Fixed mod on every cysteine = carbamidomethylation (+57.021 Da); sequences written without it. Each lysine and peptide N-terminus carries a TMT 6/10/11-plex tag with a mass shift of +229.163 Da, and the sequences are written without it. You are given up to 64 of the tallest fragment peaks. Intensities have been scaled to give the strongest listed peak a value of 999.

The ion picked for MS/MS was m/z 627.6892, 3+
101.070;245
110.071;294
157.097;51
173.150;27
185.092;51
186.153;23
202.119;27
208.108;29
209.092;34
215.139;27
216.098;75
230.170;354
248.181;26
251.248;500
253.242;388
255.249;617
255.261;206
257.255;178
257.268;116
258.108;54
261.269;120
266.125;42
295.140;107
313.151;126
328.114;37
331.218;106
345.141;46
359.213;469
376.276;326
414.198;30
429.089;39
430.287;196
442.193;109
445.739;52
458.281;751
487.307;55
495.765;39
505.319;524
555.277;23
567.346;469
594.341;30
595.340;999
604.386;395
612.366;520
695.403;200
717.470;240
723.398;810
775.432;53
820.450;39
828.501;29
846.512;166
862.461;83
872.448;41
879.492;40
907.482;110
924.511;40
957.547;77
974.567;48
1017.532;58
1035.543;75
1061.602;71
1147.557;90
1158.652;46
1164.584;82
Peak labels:
y1	376.276
y2	505.319
y3	604.386
y4	717.470
y5	846.512
y6	974.567
y7	1061.602
y8	1158.652
b1	359.213
b2	458.281
b3	595.340
b4	723.398
b5	820.450
b6	907.482
b7	1035.543
b8	1164.584
y2-H2O	487.307
y5-H2O	828.501
y6-NH3	957.547
b7-H2O	1017.532
b8-NH3	1147.557
a1	331.218
a2	430.287
a3	567.346
a4	695.403
a6	879.492
PS-CO internal	157.097
PS internal	185.092
SQ internal	216.098
QE internal	258.108
HQ internal	266.125
QPS-H2O internal	295.140
QPS internal	313.151
SQE internal	345.141
PSQE internal	442.193
PSQEL internal	555.277
imm. Q	101.070
imm. H	110.071
whole tag	230.170
Likeliest peptide: EVHQPSQELVEK
How sure: near certain
Theoretical neutral mass: 1880.0409 Da
Error: +2.6 ppm
Cleavages seen: 11 of 11
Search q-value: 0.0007
Protein match: Apolipoprotein A-II (A0A3Q2DAA4)
Location: 61-72
Species: Cyprinodon variegatus
Observed mass: 1880.046 Da
Termini: one end was not made by the enzyme
Residues whose order the peaks leave open: none

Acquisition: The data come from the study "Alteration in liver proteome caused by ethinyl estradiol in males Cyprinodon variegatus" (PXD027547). Sample source (organism): Cyprinodon variegatus. Sample details: run type: fraction series; material: liver; sex: male; TMT mix: 5 ethinyl estradiol 100 ng/L pools and 5 solvent control (DMSO) pools; time: 7 days exposure. Peptides were generated by digestion with trypsin. Spectra were acquired on LTQ Orbitrap Elite.